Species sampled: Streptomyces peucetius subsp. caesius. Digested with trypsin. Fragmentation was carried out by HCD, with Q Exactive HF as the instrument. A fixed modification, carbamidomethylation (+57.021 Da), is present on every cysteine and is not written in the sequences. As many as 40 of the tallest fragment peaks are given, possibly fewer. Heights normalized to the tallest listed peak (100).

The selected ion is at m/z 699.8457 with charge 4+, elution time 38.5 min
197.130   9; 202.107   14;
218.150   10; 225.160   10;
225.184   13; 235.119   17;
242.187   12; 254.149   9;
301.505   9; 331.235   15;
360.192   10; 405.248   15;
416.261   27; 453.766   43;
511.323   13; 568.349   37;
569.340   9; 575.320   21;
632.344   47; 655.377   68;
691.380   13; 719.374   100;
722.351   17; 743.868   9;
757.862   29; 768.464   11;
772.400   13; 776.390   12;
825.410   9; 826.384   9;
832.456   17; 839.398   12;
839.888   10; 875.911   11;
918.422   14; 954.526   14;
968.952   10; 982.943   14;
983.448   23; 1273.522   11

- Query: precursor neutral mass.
  Take the m/z, subtract 1.00728, multiply what remains by 4, and you get 2795.354 Da.

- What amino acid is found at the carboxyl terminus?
  Lysine, i.e. K.

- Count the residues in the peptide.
  Residues: 27.

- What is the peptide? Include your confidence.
  - IKYGAQDISAHDSGAYTGEISGPM(+15.99)LAK: 99%

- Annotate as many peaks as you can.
  218.15  y2
225.16  b2-NH3
242.19  b2
331.24  y3
360.19  y7++
405.25  b3
511.32  y5-CH4SO
575.32  y5
632.34  y6
655.38  y7-CH4SO
719.37  y7
722.35  b14++
757.86  b15++
768.46  y8-CH4SO
776.39  b7
832.46  y8
839.40  b16++
918.42  b18++
954.53  y10-CH4SO
982.94  b19++
983.45  b19++ M+1

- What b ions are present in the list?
  b2, b3, b7, b14, b15, b16, b18 and b19.